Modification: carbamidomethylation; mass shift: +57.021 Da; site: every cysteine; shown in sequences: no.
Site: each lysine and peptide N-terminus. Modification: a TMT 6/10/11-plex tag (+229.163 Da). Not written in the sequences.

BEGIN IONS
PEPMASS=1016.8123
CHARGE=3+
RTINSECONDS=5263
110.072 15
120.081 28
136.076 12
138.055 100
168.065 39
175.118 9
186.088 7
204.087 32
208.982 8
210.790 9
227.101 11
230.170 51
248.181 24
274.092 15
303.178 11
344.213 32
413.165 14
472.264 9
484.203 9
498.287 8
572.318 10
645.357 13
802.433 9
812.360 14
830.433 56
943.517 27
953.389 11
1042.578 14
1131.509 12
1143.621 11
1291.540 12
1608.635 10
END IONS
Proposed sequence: NPGFGQLVTPEADAMCTAFHENEQR (0.99)
Mods: only the fixed ones | Monoisotopic mass: 3047.4068 Da | Precursor error: +2.7 ppm | Matched intensity: 60% | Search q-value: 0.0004 | From protein: Albumin (ALB, P49064) | Location: 133-157 | Organism: Felis catus | Specificity: one end was not made by the enzyme | Residues the ladder does not order: P2-G3, G5-Q6, P10-A12, D13-M15, T17-F19, H20-E23
Ions assigned:
ion	m/z
immonium H	110.072
immonium F	120.081
y1	175.118
GQ internal	186.088
PE internal	227.101
cleaved tag	230.170
y2	303.178
b1	344.213
PEAD internal	413.165
PEADA internal	484.203
b3	498.287
b4	645.357
a6	802.433
y6	812.360
b6	830.433
b7	943.517
y16^2	953.389
b8	1042.578
y9	1131.509
b9	1143.621
y10	1291.540
y13	1608.635

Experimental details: Source organism: Felis catus. Conditions of this sample: material: serum. Proteins were subjected to digestion with trypsin. Acquisition was done on Q Exactive.